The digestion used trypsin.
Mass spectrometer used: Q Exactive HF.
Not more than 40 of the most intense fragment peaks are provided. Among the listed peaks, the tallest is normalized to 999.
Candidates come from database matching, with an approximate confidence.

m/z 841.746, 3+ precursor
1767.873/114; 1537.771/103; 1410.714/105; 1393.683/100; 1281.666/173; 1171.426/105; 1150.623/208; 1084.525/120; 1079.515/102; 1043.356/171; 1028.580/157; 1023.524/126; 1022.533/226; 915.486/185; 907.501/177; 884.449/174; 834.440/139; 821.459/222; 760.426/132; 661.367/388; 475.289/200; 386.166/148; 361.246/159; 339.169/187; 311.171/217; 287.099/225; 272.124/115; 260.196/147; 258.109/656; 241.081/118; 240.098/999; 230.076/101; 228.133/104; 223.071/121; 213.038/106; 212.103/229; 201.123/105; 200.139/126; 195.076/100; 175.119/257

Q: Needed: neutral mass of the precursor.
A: Neutral mass = 3 × (m/z − 1.00728) = 2522.216 Da.

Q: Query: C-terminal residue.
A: Lysine, i.e. K.

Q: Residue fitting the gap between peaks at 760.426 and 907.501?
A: Between the peaks lies a gap of 147.075, matching phenylalanine (F), for which the residue mass is 147.068.

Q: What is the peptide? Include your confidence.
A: EQVGDNITEQQMKDFVWNTLK
Conf.: firm

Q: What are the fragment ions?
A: 240.098 (b2-H2O); 258.109 (b2); 661.367 (y5); 1022.533 (y8); 287.099 (internal GDN); 1150.623 (y9); 475.289 (y4); 339.169 (b3-H2O); 907.501 (y7); 884.449 (y14 2+); 1281.666 (y10); 361.246 (y3); 386.166 (internal EQQ); 260.196 (y2); 760.426 (y6); 200.139 (internal QV-CO); 241.081 (b2-NH3); 272.124 (internal VGD); 1767.873 (y14); 228.133 (internal QV); 1537.771 (y12); 230.076 (internal DN)